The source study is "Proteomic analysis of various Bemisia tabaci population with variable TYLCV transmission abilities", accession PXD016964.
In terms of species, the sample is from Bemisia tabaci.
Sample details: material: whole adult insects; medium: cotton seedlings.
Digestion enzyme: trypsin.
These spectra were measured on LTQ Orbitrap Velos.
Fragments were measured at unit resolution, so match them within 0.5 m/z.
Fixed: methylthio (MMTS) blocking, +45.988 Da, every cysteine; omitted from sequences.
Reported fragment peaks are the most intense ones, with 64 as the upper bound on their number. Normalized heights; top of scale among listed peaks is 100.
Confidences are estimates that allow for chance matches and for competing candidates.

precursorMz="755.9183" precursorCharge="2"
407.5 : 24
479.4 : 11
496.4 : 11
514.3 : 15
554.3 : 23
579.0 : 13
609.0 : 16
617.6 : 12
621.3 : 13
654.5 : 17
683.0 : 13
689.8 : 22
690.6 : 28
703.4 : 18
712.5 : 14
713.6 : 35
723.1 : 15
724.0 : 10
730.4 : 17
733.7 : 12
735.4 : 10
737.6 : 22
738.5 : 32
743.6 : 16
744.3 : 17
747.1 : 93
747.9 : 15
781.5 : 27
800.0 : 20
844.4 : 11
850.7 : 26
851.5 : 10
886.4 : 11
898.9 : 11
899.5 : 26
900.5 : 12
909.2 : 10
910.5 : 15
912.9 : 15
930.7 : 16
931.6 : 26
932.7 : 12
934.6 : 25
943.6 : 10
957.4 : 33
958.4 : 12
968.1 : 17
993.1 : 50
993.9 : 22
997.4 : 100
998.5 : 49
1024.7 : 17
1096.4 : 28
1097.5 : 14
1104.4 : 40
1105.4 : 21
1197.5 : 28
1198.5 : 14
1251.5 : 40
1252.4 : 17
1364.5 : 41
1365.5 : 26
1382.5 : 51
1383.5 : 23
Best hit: KGQTVSENLFFLK [99%]
Modified residues: none
Elemental formula: C70H111N17O20
Protein's organism: Bemisia tabaci
Residues whose order the peaks leave open: G2-Q3
Explained peaks:
mz,ion
554.3,y4
910.5,y7
997.4,y8
1096.4,y9
1197.5,y10
1382.5,y12
514.3,b5
730.4,b7
844.4,b8
957.4,b9
1104.4,b10
1251.5,b11
1364.5,b12
747.1,prec-H2O^2
958.4,b9 M+1
998.5,y8 M+1
1097.5,y9 M+1
1105.4,b10 M+1
1198.5,y10 M+1
1252.4,b11 M+1
1383.5,y12 M+1